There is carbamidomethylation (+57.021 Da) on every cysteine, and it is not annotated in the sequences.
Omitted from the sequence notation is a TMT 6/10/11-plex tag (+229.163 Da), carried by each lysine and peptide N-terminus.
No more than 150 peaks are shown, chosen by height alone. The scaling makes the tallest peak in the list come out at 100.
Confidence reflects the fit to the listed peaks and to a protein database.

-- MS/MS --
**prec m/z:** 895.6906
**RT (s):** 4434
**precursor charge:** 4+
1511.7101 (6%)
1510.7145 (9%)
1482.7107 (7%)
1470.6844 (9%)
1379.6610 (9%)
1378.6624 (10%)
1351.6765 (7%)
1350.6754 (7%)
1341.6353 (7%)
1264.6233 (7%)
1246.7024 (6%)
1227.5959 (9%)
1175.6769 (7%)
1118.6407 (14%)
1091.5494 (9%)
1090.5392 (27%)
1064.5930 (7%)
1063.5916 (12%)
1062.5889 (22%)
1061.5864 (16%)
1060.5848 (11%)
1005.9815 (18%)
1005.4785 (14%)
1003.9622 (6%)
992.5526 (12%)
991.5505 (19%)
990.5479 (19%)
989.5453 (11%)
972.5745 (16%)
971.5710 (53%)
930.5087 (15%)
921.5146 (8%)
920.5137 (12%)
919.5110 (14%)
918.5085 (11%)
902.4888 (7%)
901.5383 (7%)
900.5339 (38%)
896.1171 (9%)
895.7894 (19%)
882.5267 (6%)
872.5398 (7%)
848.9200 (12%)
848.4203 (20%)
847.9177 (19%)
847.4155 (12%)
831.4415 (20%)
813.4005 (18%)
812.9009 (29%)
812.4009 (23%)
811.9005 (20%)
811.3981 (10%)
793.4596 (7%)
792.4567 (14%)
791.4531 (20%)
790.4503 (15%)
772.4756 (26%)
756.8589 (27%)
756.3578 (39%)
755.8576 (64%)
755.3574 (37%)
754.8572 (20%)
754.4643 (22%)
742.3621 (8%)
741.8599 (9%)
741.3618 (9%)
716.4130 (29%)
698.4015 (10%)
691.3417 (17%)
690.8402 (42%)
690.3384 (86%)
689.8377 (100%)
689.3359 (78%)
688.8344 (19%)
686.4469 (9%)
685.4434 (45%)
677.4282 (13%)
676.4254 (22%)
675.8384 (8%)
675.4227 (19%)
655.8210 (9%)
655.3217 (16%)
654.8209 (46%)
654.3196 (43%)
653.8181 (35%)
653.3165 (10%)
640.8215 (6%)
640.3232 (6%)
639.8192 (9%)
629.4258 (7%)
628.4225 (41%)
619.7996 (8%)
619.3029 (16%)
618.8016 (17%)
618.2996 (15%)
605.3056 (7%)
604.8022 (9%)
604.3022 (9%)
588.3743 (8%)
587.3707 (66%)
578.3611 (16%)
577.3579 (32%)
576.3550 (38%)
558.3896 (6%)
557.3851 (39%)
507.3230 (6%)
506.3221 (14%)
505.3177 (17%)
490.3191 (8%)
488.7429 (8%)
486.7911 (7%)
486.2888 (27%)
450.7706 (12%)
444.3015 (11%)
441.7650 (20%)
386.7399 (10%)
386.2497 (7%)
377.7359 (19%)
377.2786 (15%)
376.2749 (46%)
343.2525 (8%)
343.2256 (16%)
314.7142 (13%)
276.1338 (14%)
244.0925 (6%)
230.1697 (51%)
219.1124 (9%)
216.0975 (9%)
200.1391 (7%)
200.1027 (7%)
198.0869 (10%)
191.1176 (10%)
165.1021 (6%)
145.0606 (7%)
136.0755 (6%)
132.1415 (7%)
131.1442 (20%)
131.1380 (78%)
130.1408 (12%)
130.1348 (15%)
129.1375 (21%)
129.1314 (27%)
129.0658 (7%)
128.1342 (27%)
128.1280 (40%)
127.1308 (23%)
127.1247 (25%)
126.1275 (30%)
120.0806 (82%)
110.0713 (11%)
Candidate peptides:
  LTLAGSQAFQVNDGSDYLENHCVDEPNK: 0.99
Modifications: only the fixed ones
Elemental formula: C148[13C]8H241N39[15N]2O53S
Monoisotopic mass: 3578.7353 Da
Share of listed intensity explained: 39%
Bonds covered: 20 of 27
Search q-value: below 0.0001
From protein: GH22837p (neo, Q9VAG2)
Position in protein: 265-292
Organism: Drosophila melanogaster
Measured neutral mass: 3578.733 Da
Fragment assignments:
110.0713: H immonium
120.0806: F immonium
126.1275: tag reporter
127.1247: tag reporter
127.1308: tag reporter
128.1280: tag reporter
128.1342: tag reporter
129.1314: tag reporter
129.1375: tag reporter
130.1348: tag reporter
130.1408: tag reporter
131.1380: tag reporter
131.1442: tag reporter
132.1415: tag reporter isotope
136.0755: Y immonium
198.0869: internal-AGS-H2O
216.0975: internal-AGS
230.1697: intact tag
343.2525: b1+
376.2749: y1+
377.2786: y1+ isotope
444.3015: b2+
490.3191: y2+
557.3851: b3+
558.3896: b3+ isotope
587.3707: y3+
588.3743: y3+ isotope
628.4225: b4+
629.4258: b4+ isotope
685.4434: b5+
686.4469: b5+ isotope
698.4015: y4-H2O+
716.4130: y4+
754.4643: b6-H2O+
772.4756: b6+
831.4415: y5+
872.5398: a7+
882.5267: b7-H2O+
900.5339: b7+
901.5383: b7+ isotope
930.5087: y6+
971.5710: b8+
972.5745: b8+ isotope
1090.5392: y7+
1091.5494: y7+ isotope
1118.6407: b9+
1227.5959: y8+
1246.7024: b10+
1341.6353: y9+
1470.6844: y10+

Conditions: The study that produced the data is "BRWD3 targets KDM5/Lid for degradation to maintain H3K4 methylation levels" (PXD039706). This one is from Drosophila melanogaster. The sample: material: embryos; time: 18-24 h after egg laying; extract: anti-HA immunoprecipitation; mixed conditions: BRWD3-HA IP and Oregon-R control IP, 3 replicates each. Cleaved with trypsin. MS/MS on Orbitrap Fusion, fragmentation by HCD.